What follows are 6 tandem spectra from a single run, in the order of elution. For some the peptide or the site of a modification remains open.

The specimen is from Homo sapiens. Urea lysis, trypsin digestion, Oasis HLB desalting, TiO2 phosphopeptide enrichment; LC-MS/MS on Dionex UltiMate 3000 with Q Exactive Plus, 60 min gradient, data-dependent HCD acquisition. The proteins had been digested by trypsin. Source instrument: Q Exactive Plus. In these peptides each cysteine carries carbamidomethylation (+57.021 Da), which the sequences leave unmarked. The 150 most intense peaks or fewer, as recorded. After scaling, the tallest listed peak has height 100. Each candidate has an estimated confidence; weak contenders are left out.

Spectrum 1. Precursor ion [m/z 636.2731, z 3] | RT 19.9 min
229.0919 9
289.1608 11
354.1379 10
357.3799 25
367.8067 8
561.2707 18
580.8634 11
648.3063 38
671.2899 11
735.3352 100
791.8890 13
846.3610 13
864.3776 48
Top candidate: NNQGQQQNMESSGSQGGR
Assignment confidence: strong, 90%
Peak annotations:
mz,ion
229.0919,b2
289.1608,y3
561.2707,y6
648.3063,y7
735.3352,y8
846.3610,y9-H2O
864.3776,y9

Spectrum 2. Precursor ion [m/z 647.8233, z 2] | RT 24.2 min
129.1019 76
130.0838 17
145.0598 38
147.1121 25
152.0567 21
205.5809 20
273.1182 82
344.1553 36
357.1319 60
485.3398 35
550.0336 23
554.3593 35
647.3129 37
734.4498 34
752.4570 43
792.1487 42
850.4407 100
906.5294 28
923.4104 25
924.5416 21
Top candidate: SGQATPTS[+79.9663]PIKK
Assignment confidence: very strong, 98%
Peak annotations:
mz,ion
129.1019,y1-H2O
130.0838,y1-NH3
145.0598,b2
147.1121,y1
273.1182,b3
344.1553,b4
485.3398,y4
554.3593,y5-H3PO4
752.4570,y7-H3PO4
850.4407,y7
924.5416,y9-H3PO4

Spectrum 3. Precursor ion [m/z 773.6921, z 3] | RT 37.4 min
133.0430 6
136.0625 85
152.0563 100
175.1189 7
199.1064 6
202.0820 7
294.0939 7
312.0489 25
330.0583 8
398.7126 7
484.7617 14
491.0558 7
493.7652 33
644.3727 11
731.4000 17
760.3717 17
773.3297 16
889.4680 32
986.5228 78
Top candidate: SNT[+79.9663]PTPRN[+0.9840]DAPTPGTSTTPGLR
Assignment confidence: moderate, 80%
Alternatives: SN[+0.9840]T[+79.9663]PTPRNDAPTPGTSTTPGLR (very weak, 5%); another sequence or form (very weak, 15%)
Peak annotations under the best match:
mz,ion
175.1189,y1
199.1064,internal PT
202.0820,b2
484.7617,y10-H2O^2+
493.7652,y10^2+
644.3727,y6
731.4000,y7
889.4680,y9
986.5228,y10

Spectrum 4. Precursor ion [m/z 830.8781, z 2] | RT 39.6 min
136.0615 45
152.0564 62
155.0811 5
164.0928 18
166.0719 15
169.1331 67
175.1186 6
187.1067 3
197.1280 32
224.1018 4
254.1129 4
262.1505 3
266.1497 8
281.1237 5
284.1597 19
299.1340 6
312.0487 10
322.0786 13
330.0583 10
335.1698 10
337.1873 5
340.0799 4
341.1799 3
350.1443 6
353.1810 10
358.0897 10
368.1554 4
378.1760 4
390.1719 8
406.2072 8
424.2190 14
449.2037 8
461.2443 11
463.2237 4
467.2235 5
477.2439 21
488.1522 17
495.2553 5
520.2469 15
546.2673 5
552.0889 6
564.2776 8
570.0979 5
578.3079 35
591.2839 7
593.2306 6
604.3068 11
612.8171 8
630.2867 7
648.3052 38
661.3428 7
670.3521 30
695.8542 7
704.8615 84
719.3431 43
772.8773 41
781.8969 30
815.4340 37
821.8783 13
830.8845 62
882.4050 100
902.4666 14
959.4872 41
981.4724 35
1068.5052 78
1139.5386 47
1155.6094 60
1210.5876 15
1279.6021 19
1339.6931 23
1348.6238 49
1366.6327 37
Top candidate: PVSS[+79.9663]AASVYAGAGGSGSR
Assignment confidence: strong, 90%
Peak annotations:
mz,ion
169.1331,a2
175.1186,y1
187.1067,internal VS
197.1280,b2
262.1505,y2
266.1497,b3-H2O
284.1597,b3
353.1810,b4-H3PO4
406.2072,y4
424.2190,b5-H3PO4
463.2237,y5
495.2553,b6-H3PO4
520.2469,y6
591.2839,y7
593.2306,b6
648.3052,y8
719.3431,y9
882.4050,y10
981.4724,y11
1068.5052,y12
1139.5386,y13
1210.5876,y14
1279.6021,y15-H3PO4
1366.6327,y16-H3PO4

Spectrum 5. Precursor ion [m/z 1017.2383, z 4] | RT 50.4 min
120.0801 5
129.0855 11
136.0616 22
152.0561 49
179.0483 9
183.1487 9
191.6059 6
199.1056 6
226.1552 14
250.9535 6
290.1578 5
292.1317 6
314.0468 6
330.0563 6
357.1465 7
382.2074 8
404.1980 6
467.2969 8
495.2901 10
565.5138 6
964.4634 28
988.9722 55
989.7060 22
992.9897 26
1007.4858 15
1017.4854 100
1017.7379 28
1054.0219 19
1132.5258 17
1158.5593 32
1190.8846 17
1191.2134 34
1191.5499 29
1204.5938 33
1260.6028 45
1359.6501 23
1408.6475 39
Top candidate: LPNGLGGPN[+0.9840]GFPKPT[+79.9663]PEEGPPELNRQSPNSSSAAASVASR
Assignment confidence: very weak, 30%
Alternatives: LPNGLGGPNGFPKPTPEEGPPELNRQS[+79.9663]PNSSSAAASVASR selected as M+1 (very weak, 15%); another sequence or form (weak, 55%)
Peak annotations under the best match:
mz,ion
120.0801,imm(F)
183.1487,a2
382.2074,b4
467.2969,a5
495.2901,b5
988.9722,y39^4+
1007.4858,b11-H2O
1132.5258,b22^2+
1204.5938,y13
1260.6028,y25-H2O^2+
1359.6501,y27-H3PO4^2+
1408.6475,y27^2+

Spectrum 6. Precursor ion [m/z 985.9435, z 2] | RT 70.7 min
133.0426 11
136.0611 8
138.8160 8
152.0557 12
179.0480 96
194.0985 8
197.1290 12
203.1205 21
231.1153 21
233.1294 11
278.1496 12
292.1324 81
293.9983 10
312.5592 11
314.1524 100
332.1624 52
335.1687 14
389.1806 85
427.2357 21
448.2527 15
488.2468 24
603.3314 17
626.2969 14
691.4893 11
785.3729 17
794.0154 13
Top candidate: VMTIPYQPMPASS[+79.9663]PVIC
Assignment confidence: moderate, 65%
Alternatives: VMTIPYQPMPAS[+79.9663]SPVIC (very weak, 15%); VMTIPY[+79.9663]QPMPASSPVIC (very weak, 5%); another sequence or form (very weak, 15%)
Peak annotations under the best match:
mz,ion
133.0426,imm(C(cam))
179.0480,y1
197.1290,internal PV
203.1205,a2
231.1153,b2
292.1324,y2
314.1524,b3-H2O
332.1624,b3
389.1806,internal PYQ
427.2357,b4-H2O
488.2468,y4